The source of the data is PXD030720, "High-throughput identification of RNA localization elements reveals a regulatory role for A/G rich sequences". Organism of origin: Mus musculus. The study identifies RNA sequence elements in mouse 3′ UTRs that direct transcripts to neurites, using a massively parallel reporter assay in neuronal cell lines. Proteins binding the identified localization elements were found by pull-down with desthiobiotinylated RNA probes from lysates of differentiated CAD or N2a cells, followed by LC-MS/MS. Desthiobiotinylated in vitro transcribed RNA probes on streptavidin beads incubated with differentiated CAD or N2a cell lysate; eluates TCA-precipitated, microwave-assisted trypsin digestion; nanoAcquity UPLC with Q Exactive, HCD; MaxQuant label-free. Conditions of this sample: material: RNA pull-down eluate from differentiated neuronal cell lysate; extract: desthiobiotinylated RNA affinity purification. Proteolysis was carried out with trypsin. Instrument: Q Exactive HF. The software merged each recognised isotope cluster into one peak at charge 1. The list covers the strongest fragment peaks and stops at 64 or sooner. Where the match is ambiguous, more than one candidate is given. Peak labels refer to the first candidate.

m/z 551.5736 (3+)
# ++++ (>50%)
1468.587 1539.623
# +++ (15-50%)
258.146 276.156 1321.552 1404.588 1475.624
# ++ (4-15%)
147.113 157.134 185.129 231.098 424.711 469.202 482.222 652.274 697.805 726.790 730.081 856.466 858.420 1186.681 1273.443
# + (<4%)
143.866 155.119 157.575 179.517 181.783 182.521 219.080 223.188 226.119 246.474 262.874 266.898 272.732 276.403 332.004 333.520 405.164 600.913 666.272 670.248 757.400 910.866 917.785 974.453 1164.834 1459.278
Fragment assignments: y1 +K = 147.113 | y2 +E = 276.156 | y7(2+) = 424.711 | y8(2+) +D = 482.222 | y11 +END = 1321.552 | y12 +M(ox) = 1468.587 | y13 +A = 1539.623 | b2 +IA = 185.129 | y2-H2O = 258.146 | y11-H2O(2+) = 652.274 | y12-CH4SO = 1404.588 | y13-CH4SO = 1475.624 | a2 = 157.134 | int AM(ox) = 219.080 | int TE = 231.098
Matches:
1) IAM(ox)ENDDGRTEEEK, probability 0.99
Chemical formula: C64H105N19O30S | Calculated mass: 1651.6995 Da | Explained intensity: 74% | Bond coverage: 7 of 13 | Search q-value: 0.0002 | Protein's organism: Mus musculus | Residues whose order the peaks leave open: E4-D6, G8-E12